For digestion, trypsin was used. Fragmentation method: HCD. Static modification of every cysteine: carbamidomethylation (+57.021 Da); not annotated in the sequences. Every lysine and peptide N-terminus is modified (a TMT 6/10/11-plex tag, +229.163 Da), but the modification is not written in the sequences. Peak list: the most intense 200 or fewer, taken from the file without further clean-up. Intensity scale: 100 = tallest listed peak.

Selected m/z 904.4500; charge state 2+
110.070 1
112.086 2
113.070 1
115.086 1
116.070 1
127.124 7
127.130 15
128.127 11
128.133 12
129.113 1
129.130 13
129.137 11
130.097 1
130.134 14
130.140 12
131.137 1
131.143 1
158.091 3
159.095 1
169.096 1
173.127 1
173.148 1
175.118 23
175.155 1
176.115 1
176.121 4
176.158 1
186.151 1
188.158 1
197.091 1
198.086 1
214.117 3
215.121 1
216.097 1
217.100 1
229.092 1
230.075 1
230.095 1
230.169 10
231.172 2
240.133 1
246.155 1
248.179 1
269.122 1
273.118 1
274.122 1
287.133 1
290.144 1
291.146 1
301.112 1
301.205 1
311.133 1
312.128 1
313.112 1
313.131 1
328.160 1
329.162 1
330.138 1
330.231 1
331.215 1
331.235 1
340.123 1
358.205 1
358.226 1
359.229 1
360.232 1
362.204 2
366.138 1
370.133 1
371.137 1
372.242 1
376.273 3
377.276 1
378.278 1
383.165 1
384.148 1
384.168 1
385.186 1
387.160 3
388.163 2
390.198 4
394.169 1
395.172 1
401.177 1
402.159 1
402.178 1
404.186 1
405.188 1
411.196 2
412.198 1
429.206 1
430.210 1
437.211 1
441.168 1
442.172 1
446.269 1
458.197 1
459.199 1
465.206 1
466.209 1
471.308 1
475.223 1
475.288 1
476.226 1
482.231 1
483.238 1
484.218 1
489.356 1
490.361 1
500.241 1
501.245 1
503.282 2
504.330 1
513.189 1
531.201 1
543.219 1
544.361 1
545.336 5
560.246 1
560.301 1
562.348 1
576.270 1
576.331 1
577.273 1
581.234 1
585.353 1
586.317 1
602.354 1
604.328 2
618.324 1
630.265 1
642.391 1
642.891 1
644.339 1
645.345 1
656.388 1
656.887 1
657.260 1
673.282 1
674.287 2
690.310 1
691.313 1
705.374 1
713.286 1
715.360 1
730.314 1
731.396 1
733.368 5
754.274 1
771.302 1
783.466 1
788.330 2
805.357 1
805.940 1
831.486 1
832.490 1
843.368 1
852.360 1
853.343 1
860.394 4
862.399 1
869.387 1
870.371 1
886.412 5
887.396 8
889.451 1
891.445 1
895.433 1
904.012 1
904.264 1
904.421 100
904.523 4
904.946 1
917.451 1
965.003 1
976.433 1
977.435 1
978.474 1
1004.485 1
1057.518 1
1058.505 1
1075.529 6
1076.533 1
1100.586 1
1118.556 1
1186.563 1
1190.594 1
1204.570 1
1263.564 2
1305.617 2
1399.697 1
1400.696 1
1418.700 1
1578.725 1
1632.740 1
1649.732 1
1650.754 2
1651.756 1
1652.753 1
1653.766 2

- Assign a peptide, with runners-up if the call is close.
  CLTEPSSGSDVASIR
Reliability: 0.99
Other contenders: n/a

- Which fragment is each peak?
  y(1)+: 175.118
y(4)+: 446.269
y(5)+: 545.336
y(9)+: 891.445
y(10)+: 978.474
y(11)+: 1075.529
y(12)+: 1204.570
y(13)+: 1305.617
y(14)+: 1418.700
b(1)+: 390.198
b(2)+: 503.282
b(3)+: 604.328
b(4)+: 733.368
b(6)+: 917.451
b(7)+: 1004.485
b(10)+: 1263.564
y(1)-NH3+: 158.091
y(3)-NH3+: 358.205
y(11)-H2O+: 1057.518
y(11)-NH3+: 1058.505
y(12)-H2O+: 1186.563
b(3)-H2O+: 586.317
b(4)-H2O+: 715.360
a(1)+: 362.204
a(2)+: 475.288
a(3)+: 576.331
a(4)+: 705.374
PSSGSD internal: 531.201
immonium R-NH3: 112.086
immonium R: 129.113
intact tag: 230.169
reporter: 127.124
reporter: 127.130
reporter: 128.127
reporter: 128.133
reporter: 129.130
reporter: 129.137
reporter: 130.134
reporter: 130.140
reporter: 131.137
reporter: 131.143
y(1)-NH3+ M+1: 159.095
y(1)+ M+1: 176.121
intact tag M+1: 231.172
y(11)+ M+1: 1076.533

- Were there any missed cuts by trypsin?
  No site was missed.

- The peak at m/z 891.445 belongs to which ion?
  At m/z 891.445: y(9)+, corresponding to the last 9 residues (SGSDVASIR), charge 1+.

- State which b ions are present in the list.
  b1, b2, b3, b4, b6, b7 and b10.